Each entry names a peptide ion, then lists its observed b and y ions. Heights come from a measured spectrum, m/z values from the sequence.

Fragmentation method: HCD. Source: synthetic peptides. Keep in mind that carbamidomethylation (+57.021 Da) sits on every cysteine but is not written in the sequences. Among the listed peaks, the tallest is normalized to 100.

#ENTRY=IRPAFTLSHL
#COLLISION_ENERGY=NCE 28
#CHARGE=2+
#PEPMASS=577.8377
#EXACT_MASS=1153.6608
#1 886.515 <100> (b8)
#2 269.161 <42> (y2)
#3 512.290 <41> (b9(2+))
#4 521.296 <39> (y9(2+))
#5 799.482 <28> (b7)
#6 885.483 <26> (y8)
#7 356.193 <18> (y3)
#8 270.192 <16> (b2)
#9 686.398 <11> (b6)
#10 443.761 <5> (b8(2+))
#11 585.351 <4> (b5)
#12 1023.573 <4> (b9)
#13 132.102 <3> (y1)
#14 400.245 <3> (b7(2+))
#15 443.245 <3> (y8(2+))
#16 469.277 <3> (y4)
#17 570.325 <3> (y5)
#18 343.703 <2> (b6(2+))
#19 438.282 <2> (b4)
#20 717.393 <2> (y6)

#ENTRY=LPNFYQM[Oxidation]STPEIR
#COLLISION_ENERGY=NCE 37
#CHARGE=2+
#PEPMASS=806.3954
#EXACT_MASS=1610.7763
#1 288.203 <100> (y2)
#2 514.298 <95> (y4)
#3 702.378 <66> (y6)
#4 175.119 <48> (y1)
#5 211.144 <34> (b2)
#6 325.187 <34> (b3)
#7 615.346 <32> (y5)
#8 849.413 <28> (y7)
#9 977.472 <28> (y8)
#10 1140.535 <28> (y9)
#11 472.255 <18> (b4)
#12 1287.604 <12> (y10)
#13 1401.647 <11> (y11)
#14 417.246 <5> (y3)
#15 635.319 <5> (b5)
#16 749.853 <5> (y12(2+))
#17 763.377 <2> (b6)

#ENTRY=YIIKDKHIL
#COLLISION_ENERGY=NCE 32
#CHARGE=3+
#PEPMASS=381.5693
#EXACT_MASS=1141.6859
#1 753.462 <100> (y6)
#2 382.245 <63> (y3)
#3 377.235 <58> (y6(2+))
#4 433.777 <52> (y7(2+))
#5 625.367 <49> (y5)
#6 132.102 <35> (y1)
#7 245.186 <25> (y2)
#8 510.340 <24> (y4)
#9 277.155 <23> (b2)
#10 490.319 <15> (y8(2+))
#11 866.546 <14> (y7)
#12 633.361 <4> (b5)
#13 761.456 <4> (b6)
#14 390.239 <2> (b3)
#15 449.761 <2> (b7(2+))

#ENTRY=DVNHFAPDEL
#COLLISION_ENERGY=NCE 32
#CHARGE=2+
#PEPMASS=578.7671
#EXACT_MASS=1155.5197
#1 684.310 <100> (b6)
#2 613.273 <64> (b5)
#3 466.204 <43> (b4)
#4 132.102 <39> (y1)
#5 896.390 <28> (b8)
#6 473.224 <23> (y4)
#7 1025.432 <17> (b9)
#8 261.145 <4> (y2)
#9 391.185 <4> (b7(2+))
#10 215.103 <3> (b2)
#11 376.171 <3> (y3)
#12 307.140 <2> (b5(2+))
#13 329.146 <1> (b3)
#14 513.220 <1> (b9(2+))
#15 544.261 <1> (y5)

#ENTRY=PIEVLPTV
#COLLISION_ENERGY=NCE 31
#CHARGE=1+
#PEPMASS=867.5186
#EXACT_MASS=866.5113
#1 439.255 <100> (b4)
#2 340.187 <80> (b3)
#3 211.144 <25> (b2)
#4 316.187 <23> (y3)
#5 552.339 <20> (b5)
#6 429.271 <9> (y4)
#7 219.134 <3> (y2)
#8 649.392 <2> (b6)

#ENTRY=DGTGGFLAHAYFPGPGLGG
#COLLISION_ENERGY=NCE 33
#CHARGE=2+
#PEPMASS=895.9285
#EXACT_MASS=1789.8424
#1 554.293 <100> (y7)
#2 400.219 <69> (y5)
#3 1237.564 <28> (b12)
#4 1090.495 <27> (b11)
#5 927.432 <26> (b10)
#6 856.395 <18> (b9)
#7 457.241 <17> (y6)
#8 701.362 <14> (y8)
#9 246.145 <10> (y3)
#10 702.359 <6> (y14(2+))
#11 719.336 <5> (b8)
#12 1391.638 <4> (b14)
#13 303.166 <3> (y4)
#14 535.215 <3> (b6)
#15 648.299 <3> (b7)
#16 274.103 <2> (b3)
#17 388.146 <2> (b5)
#18 619.285 <2> (b12(2+))
#19 696.323 <2> (b14(2+))
#20 773.360 <2> (b16(2+))
#21 858.412 <2> (b18(2+))
#22 133.061 <1> (y2)
#23 173.056 <1> (b2)
#24 759.380 <1> (y16(2+))

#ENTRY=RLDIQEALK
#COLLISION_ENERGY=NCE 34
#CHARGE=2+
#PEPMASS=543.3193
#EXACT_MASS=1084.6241
#1 147.113 <100> (y1)
#2 755.405 <91> (b6)
#3 826.442 <91> (b7)
#4 260.197 <44> (y2)
#5 385.219 <44> (b3)
#6 626.362 <41> (b5)
#7 939.526 <38> (b8)
#8 378.206 <34> (b6(2+))
#9 498.303 <34> (b4)
#10 313.685 <25> (b5(2+))
#11 331.234 <25> (y3)
#12 413.725 <6> (b7(2+))
#13 460.277 <6> (y4)
#14 701.419 <6> (y6)
#15 270.192 <3> (b2)

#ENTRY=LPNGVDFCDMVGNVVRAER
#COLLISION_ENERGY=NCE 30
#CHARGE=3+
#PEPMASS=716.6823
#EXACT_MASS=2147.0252
#1 834.385 <100> (y14(2+))
#2 969.451 <84> (y17(2+))
#3 912.430 <67> (y16(2+))
#4 776.872 <58> (y13(2+))
#5 565.809 <30> (y10(2+))
#6 703.337 <29> (y12(2+))
#7 1017.978 <21> (y18(2+))
#8 883.919 <19> (y15(2+))
#9 175.119 <11> (y1)
#10 211.144 <10> (b2)
#11 623.322 <10> (y11(2+))
#12 382.208 <5> (b4)
#13 481.277 <5> (b5)
#14 450.754 <4> (y8(2+))
#15 325.187 <3> (b3)
#16 596.304 <3> (b6)
#17 375.199 <2> (y3)
#18 500.288 <2> (y9(2+))
#19 987.464 <1> (b18(2+))

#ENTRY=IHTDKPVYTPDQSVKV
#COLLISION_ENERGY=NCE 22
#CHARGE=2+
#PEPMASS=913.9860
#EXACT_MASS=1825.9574
#1 1232.652 <100> (y11)
#2 855.446 <92> (b15(2+))
#3 251.150 <55> (b2)
#4 595.320 <55> (b5)
#5 791.399 <44> (b14(2+))
#6 246.181 <40> (y2)
#7 467.225 <36> (b4)
#8 1055.552 <33> (b9)
#9 788.914 <32> (y14(2+))
#10 772.420 <30> (y7)
#11 560.340 <27> (y5)
#12 857.444 <26> (y15(2+))
#13 873.468 <26> (y8)
#14 954.504 <26> (b8)
#15 1360.747 <22> (y12)
#16 1576.822 <21> (y14)
#17 352.198 <18> (b3)
#18 1267.632 <18> (b11)
#19 1036.531 <14> (y9)
#20 432.282 <10> (y4)
#21 1581.791 <10> (b14)

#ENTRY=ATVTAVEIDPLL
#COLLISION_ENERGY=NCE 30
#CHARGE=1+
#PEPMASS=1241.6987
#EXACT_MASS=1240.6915
#1 342.239 <100> (y3)
#2 444.245 <100> (b5)
#3 672.356 <69> (b7)
#4 543.314 <59> (b6)
#5 373.208 <46> (b4)
#6 272.160 <39> (b3)
#7 457.266 <22> (y4)
#8 173.092 <19> (b2)
#9 245.186 <11> (y2)
#10 785.440 <11> (b8)
#11 900.467 <11> (b9)

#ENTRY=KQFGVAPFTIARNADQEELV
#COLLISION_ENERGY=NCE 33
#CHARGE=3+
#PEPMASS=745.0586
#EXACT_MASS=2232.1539
#1 1002.003 <100> (b18(2+))
#2 231.170 <82> (y2)
#3 631.356 <79> (b6)
#4 808.931 <79> (b15(2+))
#5 937.481 <73> (b17(2+))
#6 872.960 <64> (b16(2+))
#7 118.086 <50> (y1)
#8 560.319 <36> (b5)
#9 751.417 <26> (b14(2+))
#10 1058.545 <22> (b19(2+))
#11 257.161 <16> (b2)
#12 875.477 <16> (b8)
#13 404.229 <14> (b3)
#14 488.766 <13> (b9(2+))
#15 976.525 <12> (b9)
#16 364.708 <8> (b7(2+))
#17 715.899 <8> (b13(2+))
#18 915.473 <8> (y17(2+))
#19 461.251 <7> (b4)
#20 989.007 <7> (y18(2+))
#21 360.213 <6> (y3)
#22 658.877 <6> (b12(2+))
#23 728.409 <6> (b7)